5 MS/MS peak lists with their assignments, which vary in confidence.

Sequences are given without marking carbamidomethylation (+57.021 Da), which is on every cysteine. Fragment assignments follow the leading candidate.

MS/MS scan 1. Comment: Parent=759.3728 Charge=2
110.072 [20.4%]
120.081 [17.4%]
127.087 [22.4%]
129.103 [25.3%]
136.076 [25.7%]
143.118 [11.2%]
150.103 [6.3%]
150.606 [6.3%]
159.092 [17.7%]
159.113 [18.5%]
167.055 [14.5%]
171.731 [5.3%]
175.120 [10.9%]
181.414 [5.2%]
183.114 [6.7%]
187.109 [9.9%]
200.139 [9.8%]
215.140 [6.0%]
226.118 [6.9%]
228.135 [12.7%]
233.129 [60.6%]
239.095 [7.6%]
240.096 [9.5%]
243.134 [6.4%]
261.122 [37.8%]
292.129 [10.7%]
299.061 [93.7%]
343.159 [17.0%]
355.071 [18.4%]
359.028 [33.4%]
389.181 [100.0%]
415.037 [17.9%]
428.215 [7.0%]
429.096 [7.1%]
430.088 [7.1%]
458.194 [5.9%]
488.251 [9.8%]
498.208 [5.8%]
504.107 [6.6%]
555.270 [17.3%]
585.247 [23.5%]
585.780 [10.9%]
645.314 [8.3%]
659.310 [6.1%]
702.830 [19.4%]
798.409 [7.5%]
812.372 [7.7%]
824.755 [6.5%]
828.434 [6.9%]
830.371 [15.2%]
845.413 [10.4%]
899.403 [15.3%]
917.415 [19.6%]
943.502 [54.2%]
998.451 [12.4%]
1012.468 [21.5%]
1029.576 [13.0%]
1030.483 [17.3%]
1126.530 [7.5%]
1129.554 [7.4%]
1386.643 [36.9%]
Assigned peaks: nothing assigned
Interpretation: none found

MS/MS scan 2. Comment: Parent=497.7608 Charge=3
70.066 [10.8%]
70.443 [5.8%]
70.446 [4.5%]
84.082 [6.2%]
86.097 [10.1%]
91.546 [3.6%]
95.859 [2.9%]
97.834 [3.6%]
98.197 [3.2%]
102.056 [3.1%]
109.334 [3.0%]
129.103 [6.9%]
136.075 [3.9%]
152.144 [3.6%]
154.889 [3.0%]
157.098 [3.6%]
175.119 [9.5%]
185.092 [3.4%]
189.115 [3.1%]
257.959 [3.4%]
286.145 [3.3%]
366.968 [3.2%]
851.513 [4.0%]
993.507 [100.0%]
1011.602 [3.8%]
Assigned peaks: nothing assigned
Interpretation: no confident match

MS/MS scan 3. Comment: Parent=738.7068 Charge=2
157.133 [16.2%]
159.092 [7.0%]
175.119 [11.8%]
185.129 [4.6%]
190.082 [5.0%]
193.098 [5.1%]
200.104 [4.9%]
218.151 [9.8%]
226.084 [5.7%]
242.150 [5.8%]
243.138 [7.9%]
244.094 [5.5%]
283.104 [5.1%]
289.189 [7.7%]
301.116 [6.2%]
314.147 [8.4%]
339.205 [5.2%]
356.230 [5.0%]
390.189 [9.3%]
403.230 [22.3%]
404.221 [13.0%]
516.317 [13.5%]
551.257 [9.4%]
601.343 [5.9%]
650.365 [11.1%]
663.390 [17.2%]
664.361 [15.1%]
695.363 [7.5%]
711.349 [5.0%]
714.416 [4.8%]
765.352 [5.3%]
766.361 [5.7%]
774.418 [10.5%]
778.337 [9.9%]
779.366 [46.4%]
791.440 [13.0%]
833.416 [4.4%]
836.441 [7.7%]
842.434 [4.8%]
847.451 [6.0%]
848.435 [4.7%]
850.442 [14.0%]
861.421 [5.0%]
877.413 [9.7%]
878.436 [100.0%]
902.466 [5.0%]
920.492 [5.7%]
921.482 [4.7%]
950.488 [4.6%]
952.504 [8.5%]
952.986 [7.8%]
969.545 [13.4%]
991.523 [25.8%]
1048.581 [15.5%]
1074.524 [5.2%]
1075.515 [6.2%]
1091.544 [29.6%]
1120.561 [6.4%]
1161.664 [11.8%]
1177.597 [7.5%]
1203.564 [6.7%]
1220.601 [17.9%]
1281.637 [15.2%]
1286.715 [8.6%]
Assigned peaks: nothing assigned
Interpretation: no peptide assigned

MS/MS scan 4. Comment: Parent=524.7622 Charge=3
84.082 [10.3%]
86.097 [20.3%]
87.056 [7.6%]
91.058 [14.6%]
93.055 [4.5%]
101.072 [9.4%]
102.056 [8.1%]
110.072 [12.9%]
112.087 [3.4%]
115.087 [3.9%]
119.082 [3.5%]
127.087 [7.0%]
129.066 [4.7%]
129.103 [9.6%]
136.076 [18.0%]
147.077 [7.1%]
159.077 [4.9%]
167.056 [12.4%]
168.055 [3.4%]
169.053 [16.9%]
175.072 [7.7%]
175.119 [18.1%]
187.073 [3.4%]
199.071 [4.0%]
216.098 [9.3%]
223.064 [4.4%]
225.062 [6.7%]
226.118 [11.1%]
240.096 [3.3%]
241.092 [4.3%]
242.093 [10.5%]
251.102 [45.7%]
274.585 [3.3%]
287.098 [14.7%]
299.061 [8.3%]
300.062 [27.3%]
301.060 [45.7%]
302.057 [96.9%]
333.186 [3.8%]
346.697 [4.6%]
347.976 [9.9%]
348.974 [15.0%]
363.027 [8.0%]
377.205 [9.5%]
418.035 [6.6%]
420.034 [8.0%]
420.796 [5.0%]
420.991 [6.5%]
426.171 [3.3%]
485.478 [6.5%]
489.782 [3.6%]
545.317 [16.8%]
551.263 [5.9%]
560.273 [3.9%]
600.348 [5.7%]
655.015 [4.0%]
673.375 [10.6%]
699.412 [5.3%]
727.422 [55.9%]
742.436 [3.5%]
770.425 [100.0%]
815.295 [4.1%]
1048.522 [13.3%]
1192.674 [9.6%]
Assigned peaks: nothing assigned
Interpretation: none found

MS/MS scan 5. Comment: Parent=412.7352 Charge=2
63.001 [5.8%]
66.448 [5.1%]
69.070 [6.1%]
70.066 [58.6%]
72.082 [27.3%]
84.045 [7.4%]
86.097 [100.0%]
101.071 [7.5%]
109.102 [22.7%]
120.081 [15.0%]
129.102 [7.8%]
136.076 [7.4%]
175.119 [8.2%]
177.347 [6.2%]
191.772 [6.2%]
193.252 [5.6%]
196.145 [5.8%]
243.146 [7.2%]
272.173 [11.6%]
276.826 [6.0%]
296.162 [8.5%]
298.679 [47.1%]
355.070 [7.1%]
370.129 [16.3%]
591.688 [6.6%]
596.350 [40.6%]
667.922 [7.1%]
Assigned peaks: nothing assigned
Interpretation: no confident match

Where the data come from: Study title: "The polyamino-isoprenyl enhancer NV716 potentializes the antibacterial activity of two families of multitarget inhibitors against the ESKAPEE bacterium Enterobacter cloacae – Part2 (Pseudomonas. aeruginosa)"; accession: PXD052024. The sample is from Pseudomonas aeruginosa BWHPSA046. Digestion of the proteins employed trypsin. Data were collected on Q Exactive Plus. Note that fragments of known charge are reported as if singly charged.